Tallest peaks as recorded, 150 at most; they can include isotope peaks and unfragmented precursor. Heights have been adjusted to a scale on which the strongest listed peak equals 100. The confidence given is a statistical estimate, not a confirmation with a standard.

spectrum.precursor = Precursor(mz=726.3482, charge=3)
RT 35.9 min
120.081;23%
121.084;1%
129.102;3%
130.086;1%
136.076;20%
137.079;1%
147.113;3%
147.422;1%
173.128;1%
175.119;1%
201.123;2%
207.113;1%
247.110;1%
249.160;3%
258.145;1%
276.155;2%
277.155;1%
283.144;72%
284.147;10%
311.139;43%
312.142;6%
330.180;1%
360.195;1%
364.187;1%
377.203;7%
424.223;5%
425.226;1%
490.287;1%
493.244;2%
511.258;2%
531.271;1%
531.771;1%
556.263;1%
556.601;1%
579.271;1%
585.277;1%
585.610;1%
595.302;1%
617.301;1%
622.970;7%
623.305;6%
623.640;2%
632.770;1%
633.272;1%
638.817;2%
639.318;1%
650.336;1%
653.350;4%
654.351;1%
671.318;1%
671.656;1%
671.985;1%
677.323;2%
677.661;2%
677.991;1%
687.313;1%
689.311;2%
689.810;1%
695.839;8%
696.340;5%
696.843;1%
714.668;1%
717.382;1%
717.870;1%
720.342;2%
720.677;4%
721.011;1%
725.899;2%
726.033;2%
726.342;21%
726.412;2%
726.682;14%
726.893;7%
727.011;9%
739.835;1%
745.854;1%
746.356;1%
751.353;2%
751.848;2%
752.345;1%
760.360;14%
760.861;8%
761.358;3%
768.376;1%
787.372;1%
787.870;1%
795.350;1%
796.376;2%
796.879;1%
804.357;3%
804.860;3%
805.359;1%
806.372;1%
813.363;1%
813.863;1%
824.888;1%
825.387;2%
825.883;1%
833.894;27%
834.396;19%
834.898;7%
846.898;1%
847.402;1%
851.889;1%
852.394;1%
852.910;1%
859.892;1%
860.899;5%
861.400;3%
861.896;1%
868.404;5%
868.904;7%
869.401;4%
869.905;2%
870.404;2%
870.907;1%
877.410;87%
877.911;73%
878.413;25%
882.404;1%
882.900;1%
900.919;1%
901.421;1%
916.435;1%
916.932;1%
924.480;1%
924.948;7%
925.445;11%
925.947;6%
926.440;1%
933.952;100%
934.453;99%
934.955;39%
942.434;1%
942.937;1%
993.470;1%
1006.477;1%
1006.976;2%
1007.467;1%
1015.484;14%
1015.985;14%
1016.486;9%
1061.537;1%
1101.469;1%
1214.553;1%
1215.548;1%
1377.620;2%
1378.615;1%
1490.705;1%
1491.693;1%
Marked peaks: 147.113 y1 +K | 276.155 y2 +E | 377.203 y3 +T | 490.287 y4 +I | 653.350 y5 +Y | 768.376 y6 +D | 924.480 y7 +R | 1061.537 y8 +H | 531.271 y8 2+ | 595.302 y9 2+ +Q | 638.817 y10 2+ +S | 695.839 y11 2+ +N | 760.360 y12 2+ +E | 833.894 y13 2+ +F | 877.410 y14 2+ +S | 585.277 y14 3+ | 933.952 y15 2+ +L | 622.970 y15 3+ | 1015.484 y16 2+ +Y | 677.323 y16 3+ | 311.139 b2 +FY | 424.223 b3 +L | 511.258 b4 +S | 787.372 b6 +FE | 900.919 b14 2+ | 129.102 y1-H2O | 130.086 y1-NH3 | 258.145 y2-H2O | 751.353 y6-NH3 | 824.888 y13-H2O 2+ | 825.387 y13-NH3 2+ | 868.404 y14-H2O 2+ | 868.904 y14-NH3 2+ | 924.948 y15-H2O 2+ | 925.445 y15-NH3 2+ | 1006.477 y16-H2O 2+ | 493.244 b4-H2O | 942.434 b15-H2O 2+ | 283.144 a2 | 720.342 parent-H2O 3+ | 720.677 parent-NH3 3+ | 173.128 int. LS-CO | 201.123 int. LS | 249.160 int. YL-CO | 277.155 int. YL | 364.187 int. YLS | 120.081 F immonium | 136.076 Y immonium | 121.084 F immonium isotope | 137.079 Y immonium isotope | 284.147 a2 isotope | 312.142 b2 isotope | 425.226 b3 isotope | 531.771 y8 2+ isotope | 585.610 y14 3+ isotope | 623.305 y15 3+ isotope | 623.640 y15 3+ 2nd isotope | 639.318 y10 2+ isotope | 654.351 y5 isotope | 677.661 y16 3+ isotope | 677.991 y16 3+ 2nd isotope | 696.340 y11 2+ isotope | 696.843 y11 2+ 2nd isotope | 721.011 parent-NH3 3+ isotope | 760.861 y12 2+ isotope | 761.358 y12 2+ 2nd isotope | 825.883 y13-NH3 2+ isotope | 834.396 y13 2+ isotope | 834.898 y13 2+ 2nd isotope | 869.401 y14-NH3 2+ isotope | 869.905 y14-NH3 2+ 2nd isotope | 870.404 y14-NH3 2+ 3rd isotope | 877.911 y14 2+ isotope | 878.413 y14 2+ 2nd isotope | 901.421 b14 2+ isotope | 925.947 y15-NH3 2+ isotope | 926.440 y15-NH3 2+ 2nd isotope | 934.453 y15 2+ isotope | 934.955 y15 2+ 2nd isotope | 942.937 b15-H2O 2+ isotope | 1006.976 y16-H2O 2+ isotope | 1015.985 y16 2+ isotope | 1016.486 y16 2+ 2nd isotope
Leading candidate: FYLSFENSQHRDYITEK
Probability correct: 0.99
Modified residues: none
Elemental formula: C99H141N25O31
Precursor error: +0.1 ppm

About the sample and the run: Recorded for this sample: run type: standard. The method of fragmentation was HCD. The sample consists of synthetic peptides.